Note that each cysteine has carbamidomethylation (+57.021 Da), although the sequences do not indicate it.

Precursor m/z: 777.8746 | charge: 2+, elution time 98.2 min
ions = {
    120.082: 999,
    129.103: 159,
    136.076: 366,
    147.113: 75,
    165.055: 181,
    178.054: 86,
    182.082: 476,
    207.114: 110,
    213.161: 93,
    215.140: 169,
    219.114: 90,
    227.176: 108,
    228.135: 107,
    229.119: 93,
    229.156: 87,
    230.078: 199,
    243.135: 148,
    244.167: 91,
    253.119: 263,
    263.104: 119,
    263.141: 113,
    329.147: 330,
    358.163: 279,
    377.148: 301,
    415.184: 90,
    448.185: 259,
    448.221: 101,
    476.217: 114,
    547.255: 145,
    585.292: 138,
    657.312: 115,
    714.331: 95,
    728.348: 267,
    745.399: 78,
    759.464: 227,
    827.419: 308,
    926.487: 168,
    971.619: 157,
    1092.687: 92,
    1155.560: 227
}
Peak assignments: y1 182.082 | y2 253.119 | b2 243.135 | b3 358.163 | b6 657.312 | b7 728.348 | b8 827.419 | b9 926.487 | b11 1155.560 | a2 215.140 | int. FA 219.114 | int. DL 229.119 | int. ND 230.078 | int. DF 263.104 | int. VND 329.147 | int. NDF 377.148 | int. DLAD 415.184 | int. NDFA 448.185 | int. VNDF 476.217 | immonium F 120.082 | immonium Y 136.076
Suggested sequence: LEDLADAVVNDFAY, 99%
Modifications: none
Elemental formula: C70H103N15O25
Precursor mass error: +6.2 ppm
Matched intensity: 71%
Peptide ends: one end was not made by the enzyme

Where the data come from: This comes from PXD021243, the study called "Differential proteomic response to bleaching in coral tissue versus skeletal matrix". The sample: organism: Montipora capitata; material: skeletal matrix; treatment: non-bleached. The digest was prepared with trypsin. Recorded with HCD fragmentation (instrument: Q Exactive).